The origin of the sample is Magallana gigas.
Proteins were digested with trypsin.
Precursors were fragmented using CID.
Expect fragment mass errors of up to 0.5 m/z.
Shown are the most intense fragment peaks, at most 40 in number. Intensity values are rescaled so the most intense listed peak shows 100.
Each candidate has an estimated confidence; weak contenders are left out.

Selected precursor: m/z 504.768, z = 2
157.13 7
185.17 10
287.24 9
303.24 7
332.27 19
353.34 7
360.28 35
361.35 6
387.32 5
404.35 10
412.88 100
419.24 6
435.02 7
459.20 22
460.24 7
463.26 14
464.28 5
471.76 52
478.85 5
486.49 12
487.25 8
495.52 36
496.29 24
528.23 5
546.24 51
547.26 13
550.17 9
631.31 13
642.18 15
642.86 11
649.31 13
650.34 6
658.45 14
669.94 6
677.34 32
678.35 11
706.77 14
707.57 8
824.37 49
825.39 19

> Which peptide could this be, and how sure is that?
ALFMSVGQR - firm, 99%

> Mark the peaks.
b2 185.17, y2 303.24, b3 332.27, y3 360.28, y3 iso1 361.35, y7^2 412.88, y4 459.20, y4 iso1 460.24, b4 463.26, b4 iso1 464.28, precursor-H2O^2 495.52, y5-H2O 528.23, y5 546.24, y5 iso1 547.26, b5 550.17, b6-H2O 631.31, b6 649.31, b6 iso1 650.34, y6 677.34, y6 iso1 678.35, y7 824.37, y7 iso1 825.39

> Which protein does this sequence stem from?
Beta-1,3-glucosyltransferase (CGI_10015286, K1PGU3), residues 182 to 190 (other genes whose proteins hold it: 1).

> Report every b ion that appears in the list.
b2, b3, b4, b5 and b6.

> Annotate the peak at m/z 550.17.
The m/z 550.17 peak is b5, meaning the first 5 residues (ALFMS), charge 1+.

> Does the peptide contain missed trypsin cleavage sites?
No missed sites.